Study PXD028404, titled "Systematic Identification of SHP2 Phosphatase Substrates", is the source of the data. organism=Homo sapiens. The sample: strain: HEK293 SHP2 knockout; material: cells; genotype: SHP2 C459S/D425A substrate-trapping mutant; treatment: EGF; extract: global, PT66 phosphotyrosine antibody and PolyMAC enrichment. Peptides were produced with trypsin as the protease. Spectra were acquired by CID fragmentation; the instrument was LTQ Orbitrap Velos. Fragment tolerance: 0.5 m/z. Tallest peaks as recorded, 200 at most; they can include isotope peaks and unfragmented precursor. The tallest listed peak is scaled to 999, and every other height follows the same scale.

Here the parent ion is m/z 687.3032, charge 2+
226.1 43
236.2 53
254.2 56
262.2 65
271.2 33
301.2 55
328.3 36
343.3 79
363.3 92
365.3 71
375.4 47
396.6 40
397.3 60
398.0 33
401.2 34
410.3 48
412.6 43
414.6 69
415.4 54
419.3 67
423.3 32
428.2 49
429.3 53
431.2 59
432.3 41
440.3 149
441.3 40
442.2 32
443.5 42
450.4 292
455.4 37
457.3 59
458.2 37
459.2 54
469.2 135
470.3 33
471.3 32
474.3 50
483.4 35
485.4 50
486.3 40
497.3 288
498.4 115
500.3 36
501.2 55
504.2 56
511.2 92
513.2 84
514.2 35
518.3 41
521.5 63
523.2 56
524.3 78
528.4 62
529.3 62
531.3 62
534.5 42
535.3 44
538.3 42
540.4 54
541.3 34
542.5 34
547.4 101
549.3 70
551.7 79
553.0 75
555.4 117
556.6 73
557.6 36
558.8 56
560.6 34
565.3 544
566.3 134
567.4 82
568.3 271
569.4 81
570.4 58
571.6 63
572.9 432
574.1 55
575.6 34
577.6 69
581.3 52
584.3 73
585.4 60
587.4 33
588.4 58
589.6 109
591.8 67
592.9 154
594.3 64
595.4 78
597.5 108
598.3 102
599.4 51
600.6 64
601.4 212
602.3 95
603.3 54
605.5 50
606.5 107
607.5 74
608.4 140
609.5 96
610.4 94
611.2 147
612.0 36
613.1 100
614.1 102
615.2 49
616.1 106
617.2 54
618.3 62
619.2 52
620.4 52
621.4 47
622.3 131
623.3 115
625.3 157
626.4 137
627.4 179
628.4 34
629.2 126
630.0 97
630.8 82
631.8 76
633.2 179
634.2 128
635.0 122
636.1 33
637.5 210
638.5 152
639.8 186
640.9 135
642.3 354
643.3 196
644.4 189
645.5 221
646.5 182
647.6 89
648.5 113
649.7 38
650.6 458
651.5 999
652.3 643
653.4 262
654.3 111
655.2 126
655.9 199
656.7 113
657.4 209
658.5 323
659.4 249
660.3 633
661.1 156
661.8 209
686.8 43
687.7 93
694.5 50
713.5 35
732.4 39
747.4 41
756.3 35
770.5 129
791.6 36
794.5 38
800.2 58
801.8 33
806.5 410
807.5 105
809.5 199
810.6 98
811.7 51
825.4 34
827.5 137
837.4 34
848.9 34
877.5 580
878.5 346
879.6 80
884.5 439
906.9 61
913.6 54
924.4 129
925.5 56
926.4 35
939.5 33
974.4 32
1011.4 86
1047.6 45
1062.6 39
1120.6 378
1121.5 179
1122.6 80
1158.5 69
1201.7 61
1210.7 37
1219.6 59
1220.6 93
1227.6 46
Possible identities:
  GPVY(ph)ALQDSTDK, almost certain
PTMs: phosphorylation on Y4
Elemental formula: C56H89N14O24P
Precursor mass error: +0.5 ppm
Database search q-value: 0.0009
Observed mass: 1372.592 Da
Order not fixed by the main ion series: G1-P2, L6-Q7
Identified fragments: b3-H2O+ (236.2) | b3+ (254.2) | y2+ (262.2) | y3+ (363.3) | y4+ (450.4) | a4+ (469.2) | b4+ (497.3) | b4+ iso1 (498.4) | y5+ (565.3) | y5+ iso1 (566.3) | b5+ (568.3) | b5+ iso1 (569.4) | y7+ (806.5) | y7+ iso1 (807.5) | b7+ (809.5) | b7+ iso1 (810.6) | y8+ (877.5) | y8+ iso1 (878.5) | b8+ (924.4) | b8+ iso1 (925.5) | b9+ (1011.4) | y9+ (1120.6) | y9+ iso1 (1121.5) | y10+ (1219.6) | b11+ (1227.6)